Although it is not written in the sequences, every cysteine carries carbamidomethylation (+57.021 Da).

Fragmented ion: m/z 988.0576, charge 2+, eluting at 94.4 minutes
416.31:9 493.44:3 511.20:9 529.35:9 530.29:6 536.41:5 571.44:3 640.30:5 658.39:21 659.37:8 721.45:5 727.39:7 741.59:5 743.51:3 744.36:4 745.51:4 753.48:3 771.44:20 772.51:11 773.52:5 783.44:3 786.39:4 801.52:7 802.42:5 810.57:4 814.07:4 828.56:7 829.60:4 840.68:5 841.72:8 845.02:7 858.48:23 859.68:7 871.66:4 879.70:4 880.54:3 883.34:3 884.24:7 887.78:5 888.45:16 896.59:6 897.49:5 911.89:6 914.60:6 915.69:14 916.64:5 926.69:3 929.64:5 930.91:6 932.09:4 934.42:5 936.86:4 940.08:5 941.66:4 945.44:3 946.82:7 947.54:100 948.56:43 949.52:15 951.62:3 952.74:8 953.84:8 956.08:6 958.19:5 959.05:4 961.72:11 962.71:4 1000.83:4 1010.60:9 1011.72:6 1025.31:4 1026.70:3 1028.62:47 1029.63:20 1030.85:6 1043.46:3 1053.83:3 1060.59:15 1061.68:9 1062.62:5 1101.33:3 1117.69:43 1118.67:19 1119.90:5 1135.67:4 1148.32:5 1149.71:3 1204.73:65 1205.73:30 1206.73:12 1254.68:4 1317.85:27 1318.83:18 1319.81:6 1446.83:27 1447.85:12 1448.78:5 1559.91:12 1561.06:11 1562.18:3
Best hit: LSSKLEISGLPENAYLLK
Assignment confidence: confident
Molecular formula: C90H151N21O28
Matched intensity: 64%
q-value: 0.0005
Protein's organism: Gallus gallus
Observed mass: 1974.101 Da
Identified fragments: b4 = 416.31; b5 = 529.35; y4 = 536.41; b6 = 658.39; y6 = 721.45; a7 = 743.51; b7-18 = 753.48; b7 = 771.44; b7 13C = 772.51; b8 = 858.48; b8 13C = 859.68; b9 = 915.69; b9 13C = 916.64; y8-18 = 929.64; y8 = 947.54; y8 13C = 948.56; b10-18 = 1010.60; b10 = 1028.62; b10 13C = 1029.63; y9 = 1060.59; y9 13C = 1061.68; y10 = 1117.69; y10 13C = 1118.67; y11 = 1204.73; y11 13C = 1205.73; b12 = 1254.68; y12 = 1317.85; y12 13C = 1318.83; y13 = 1446.83; y13 13C = 1447.85; y14 = 1559.91; y14 13C = 1561.06

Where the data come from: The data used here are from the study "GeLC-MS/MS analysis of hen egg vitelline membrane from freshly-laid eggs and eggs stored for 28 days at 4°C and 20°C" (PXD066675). In terms of species, the sample is from Gallus gallus. Digested with trypsin. Spectrometer: LTQ Orbitrap Velos. Fragment tolerance: 0.5 m/z.